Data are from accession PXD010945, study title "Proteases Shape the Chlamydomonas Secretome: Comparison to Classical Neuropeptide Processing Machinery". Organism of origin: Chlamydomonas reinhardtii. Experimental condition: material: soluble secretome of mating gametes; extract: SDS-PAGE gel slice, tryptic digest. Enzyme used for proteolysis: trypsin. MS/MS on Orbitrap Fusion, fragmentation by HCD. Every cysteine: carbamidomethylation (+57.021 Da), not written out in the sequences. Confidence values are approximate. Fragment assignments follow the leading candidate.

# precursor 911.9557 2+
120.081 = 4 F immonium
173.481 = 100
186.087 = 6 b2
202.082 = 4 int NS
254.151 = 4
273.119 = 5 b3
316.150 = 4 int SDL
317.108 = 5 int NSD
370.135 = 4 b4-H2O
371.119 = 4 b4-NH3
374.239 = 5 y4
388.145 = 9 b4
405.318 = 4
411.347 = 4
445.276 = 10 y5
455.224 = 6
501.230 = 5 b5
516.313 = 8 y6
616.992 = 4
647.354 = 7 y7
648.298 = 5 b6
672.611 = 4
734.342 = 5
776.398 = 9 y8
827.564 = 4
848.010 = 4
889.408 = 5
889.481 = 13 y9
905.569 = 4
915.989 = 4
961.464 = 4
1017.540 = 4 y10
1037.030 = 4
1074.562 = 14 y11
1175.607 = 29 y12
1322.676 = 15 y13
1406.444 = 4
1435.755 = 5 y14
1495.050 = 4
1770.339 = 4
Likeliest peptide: ANSDLFTGQLEMAAGGIK
Assignment confidence: 99%
PTMs: none
Chemical formula: C78H127N21O27S
Intensity explained: 50%
Bond coverage: 13 of 17
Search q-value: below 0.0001
Taxon: Chlamydomonas reinhardtii
Neutral mass: 1821.897 Da
Order not shown by the fragments: A1-N2, G15-K18